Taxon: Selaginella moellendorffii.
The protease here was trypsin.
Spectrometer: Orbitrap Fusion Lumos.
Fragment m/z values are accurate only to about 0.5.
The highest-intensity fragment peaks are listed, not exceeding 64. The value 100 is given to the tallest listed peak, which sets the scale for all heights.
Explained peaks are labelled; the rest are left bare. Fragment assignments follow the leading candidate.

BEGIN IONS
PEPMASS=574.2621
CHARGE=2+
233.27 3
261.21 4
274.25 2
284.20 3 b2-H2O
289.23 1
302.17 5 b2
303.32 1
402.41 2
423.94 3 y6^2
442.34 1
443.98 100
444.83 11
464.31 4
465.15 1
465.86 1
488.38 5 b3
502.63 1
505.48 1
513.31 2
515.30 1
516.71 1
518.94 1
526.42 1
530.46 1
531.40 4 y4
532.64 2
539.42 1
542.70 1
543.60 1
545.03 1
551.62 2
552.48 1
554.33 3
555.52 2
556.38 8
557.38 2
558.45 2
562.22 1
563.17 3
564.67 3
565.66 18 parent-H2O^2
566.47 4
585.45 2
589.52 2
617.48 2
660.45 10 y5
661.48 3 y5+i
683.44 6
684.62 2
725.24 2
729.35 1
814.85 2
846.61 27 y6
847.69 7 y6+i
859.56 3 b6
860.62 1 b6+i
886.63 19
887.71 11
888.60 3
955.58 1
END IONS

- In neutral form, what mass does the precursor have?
  Take the m/z, subtract 1.00728, multiply what remains by 2, and you get 1146.510 Da.

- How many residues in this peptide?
  A total of 8 residues.

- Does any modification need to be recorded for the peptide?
  No, none.

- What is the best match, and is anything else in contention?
  DWWEELNR (prob. 99%)

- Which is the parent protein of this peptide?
  THH1/TOM1/TOM3 domain-containing protein (SELMODRAFT_177501, D8S755), residues 27 to 34 (shared; other genes: 1).

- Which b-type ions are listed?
  b2, b3 and b6.